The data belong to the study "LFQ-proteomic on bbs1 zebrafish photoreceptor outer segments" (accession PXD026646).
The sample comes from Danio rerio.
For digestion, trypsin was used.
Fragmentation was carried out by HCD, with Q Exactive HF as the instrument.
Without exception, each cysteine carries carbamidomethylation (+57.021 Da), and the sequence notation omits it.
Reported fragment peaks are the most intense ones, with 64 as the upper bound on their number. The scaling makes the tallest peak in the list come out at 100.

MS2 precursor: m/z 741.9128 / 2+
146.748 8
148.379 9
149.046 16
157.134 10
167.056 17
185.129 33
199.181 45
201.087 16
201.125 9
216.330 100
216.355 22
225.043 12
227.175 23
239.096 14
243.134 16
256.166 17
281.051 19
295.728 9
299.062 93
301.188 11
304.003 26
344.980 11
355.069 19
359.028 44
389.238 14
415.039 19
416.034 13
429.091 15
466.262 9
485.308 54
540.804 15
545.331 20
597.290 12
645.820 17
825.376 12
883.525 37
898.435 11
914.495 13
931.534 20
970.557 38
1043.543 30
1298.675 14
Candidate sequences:
1. ALAEQSPQIGVLEK (90%)
Mods: none; Formula: C65H111N17O22; Precursor mass error: +1.4 ppm; Intensity explained: 19%; Bonds covered: 6 of 13; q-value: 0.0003; Taxon: Danio rerio; Precursor neutral mass: 1481.811 Da
Ion assignments:
mz,ion
157.134,a2
185.129,b2
256.166,b3
389.238,y3
540.804,y10-H2O^2
545.331,y5
883.525,y8
970.557,y9